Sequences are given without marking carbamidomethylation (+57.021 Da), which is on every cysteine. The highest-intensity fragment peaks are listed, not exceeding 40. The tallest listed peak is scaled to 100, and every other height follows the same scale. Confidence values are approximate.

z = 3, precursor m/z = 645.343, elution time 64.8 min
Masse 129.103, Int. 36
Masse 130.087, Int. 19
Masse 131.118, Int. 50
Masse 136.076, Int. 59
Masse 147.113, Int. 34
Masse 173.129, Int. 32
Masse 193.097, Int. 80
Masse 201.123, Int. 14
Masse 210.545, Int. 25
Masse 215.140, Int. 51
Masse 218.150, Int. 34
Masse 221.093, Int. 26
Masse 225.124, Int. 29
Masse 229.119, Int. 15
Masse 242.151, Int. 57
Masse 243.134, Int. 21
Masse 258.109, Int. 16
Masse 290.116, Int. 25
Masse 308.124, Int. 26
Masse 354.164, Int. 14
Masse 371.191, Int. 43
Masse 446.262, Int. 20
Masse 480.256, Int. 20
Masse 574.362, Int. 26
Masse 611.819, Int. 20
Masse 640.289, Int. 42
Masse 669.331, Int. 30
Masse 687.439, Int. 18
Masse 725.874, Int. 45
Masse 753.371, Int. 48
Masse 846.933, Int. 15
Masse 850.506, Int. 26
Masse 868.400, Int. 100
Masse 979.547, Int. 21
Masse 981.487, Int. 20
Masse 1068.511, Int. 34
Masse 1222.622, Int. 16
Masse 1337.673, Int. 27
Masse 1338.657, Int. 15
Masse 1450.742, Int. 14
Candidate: IQEILDNEEYIKEVAK [almost certain]
Mods: none | Molecular formula: C86H140N20O30 | Monoisotopic mass: 1933.0044 Da | Matched intensity: 57% | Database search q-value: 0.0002 | Order not shown by the fragments: I1-Q2, N7-E8, E13-V14
Peak annotations:
  129.103 y1-H2O
  130.087 y1-NH3
  136.076 imm(Y)
  147.113 y1
  201.123 y2-NH3
  215.140 EI-CO internal
  218.150 y2
  225.124 b2-NH3
  229.119 LD internal
  242.151 b2
  243.134 EI internal
  258.109 QE internal
  354.164 b3-NH3
  371.191 b3
  446.262 y4
  574.362 y5
  611.819 y10++
  669.331 y11++
  687.439 y6
  725.874 y12++
  846.933 y14++
  850.506 y7
  979.547 y8
  1222.622 y10
  1337.673 y11
  1450.742 y12
Looks chimeric with: GYSIDLCAYAR/2 at m/z 644.80, with b2 221.093, b3 308.124, y4 480.256, y5 640.289, y6 753.371, y7 868.400, y8 981.487, y9 1068.511

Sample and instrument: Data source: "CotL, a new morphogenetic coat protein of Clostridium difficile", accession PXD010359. The biological material was derived from Clostridioides difficile 630. The sample: strain: 630; material: spores; extract: total spore proteins, urea 8 M. Enzyme used for proteolysis: trypsin. Measured on Q Exactive HF (HCD).